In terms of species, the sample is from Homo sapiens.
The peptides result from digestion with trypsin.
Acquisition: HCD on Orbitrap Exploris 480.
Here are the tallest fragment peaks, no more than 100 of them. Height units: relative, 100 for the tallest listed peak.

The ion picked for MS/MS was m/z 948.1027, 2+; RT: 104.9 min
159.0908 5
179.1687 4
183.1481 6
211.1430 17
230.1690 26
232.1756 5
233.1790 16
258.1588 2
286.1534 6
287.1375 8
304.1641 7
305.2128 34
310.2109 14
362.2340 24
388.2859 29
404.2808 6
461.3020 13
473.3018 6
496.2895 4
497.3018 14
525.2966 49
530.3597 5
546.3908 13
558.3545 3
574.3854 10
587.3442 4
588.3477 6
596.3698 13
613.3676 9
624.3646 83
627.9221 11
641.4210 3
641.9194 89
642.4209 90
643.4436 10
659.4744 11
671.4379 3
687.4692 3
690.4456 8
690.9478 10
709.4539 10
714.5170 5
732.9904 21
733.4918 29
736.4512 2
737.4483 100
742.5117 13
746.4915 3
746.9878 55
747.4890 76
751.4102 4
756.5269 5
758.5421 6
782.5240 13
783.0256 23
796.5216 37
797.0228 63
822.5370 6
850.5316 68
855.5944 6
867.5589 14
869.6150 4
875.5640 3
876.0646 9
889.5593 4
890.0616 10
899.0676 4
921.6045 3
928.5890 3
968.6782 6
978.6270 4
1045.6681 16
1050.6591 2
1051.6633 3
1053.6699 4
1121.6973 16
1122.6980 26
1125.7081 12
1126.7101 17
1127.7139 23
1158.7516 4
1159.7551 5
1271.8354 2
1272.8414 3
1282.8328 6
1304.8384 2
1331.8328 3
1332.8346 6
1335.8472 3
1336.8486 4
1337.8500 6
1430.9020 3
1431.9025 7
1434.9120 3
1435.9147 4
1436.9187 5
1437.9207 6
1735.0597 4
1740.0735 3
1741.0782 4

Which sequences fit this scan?
(tmtpro)-GYVIIK(tmtpro)PLVWV - 0.99

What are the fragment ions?
- 737.4483: b4
- 642.4209: b6++ iso1
- 641.9194: b6++
- 624.3646: b3
- 747.4890: b8++ iso1
- 850.5316: b5
- 797.0228: b9++ iso1
- 746.9878: b8++
- 525.2966: b2
- 796.5216: b9++
- 305.2128: tag ion
- 362.2340: b1
- 211.1430: int PL
- 1045.6681: y6
- 310.2109: int PLV
- 497.3018: a2
- 742.5117: int K(tmtpro)PLV
- 596.3698: a3
- 546.3908: int IK(tmtpro)
- 659.4744: int IIK(tmtpro)
- 643.4436: int IK(tmtpro)P
- 690.9478: b7++ iso1
- 709.4539: a4
- 613.3676: y5
- 690.4456: b7++
- 304.1641: y2
- 183.1481: int PL-CO
- 758.5421: int VIIK(tmtpro)
- 1282.8328: b6
- 286.1534: y2-H2O
- 822.5370: a5
- 756.5269: int IIK(tmtpro)P
- 159.0908: imm(W)
- 530.3597: int K(tmtpro)P
- 1159.7551: y7 iso1
- 496.2895: int PLVW
- 889.5593: b10++
- 1158.7516: y7
- 1272.8414: y8 iso1
- 1271.8354: y8